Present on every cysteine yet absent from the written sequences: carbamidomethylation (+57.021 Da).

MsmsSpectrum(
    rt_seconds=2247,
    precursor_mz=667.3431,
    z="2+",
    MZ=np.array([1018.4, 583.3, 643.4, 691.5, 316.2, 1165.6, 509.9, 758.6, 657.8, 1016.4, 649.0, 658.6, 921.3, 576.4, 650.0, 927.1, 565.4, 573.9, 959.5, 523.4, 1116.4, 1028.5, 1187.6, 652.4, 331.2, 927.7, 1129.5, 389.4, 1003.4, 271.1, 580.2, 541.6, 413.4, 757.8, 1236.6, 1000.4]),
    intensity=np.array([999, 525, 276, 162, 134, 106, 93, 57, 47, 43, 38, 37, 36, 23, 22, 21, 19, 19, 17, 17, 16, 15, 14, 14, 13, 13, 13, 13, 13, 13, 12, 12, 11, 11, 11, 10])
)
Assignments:
- y6, 643.4
- y7 +D, 758.6
- y8 +Y, 921.3
- y9 +P, 1018.4
- y9^2, 509.9
- y10 +F, 1165.6
- y10^2, 583.3
- b3 +PAF, 316.2
- b5 +PY, 576.4
- b6 +D, 691.5
- b11, 1187.6
Peptide call: PAFPYDPNTIAK [firm]
Chemical formula: C63H92N14O18 | Calculated monoisotopic mass: 1332.6714 Da | Precursor mass error: +0.2 ppm | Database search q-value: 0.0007

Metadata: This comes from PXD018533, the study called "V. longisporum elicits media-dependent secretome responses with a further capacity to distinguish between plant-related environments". The sample under study is from Verticillium longisporum. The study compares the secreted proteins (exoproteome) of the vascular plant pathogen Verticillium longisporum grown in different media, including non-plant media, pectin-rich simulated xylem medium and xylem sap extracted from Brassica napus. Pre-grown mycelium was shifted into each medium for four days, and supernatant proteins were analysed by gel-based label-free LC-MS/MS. Experimental condition: strain: Vl43; material: culture supernatant (exoproteome); medium: simulated xylem medium; time: 4 days in test medium after 4 days pre-culture. Enzyme: trypsin. Instrument: LTQ Orbitrap Velos (fragmentation by CID). Fragments were measured at unit resolution, so match them within 0.5 m/z.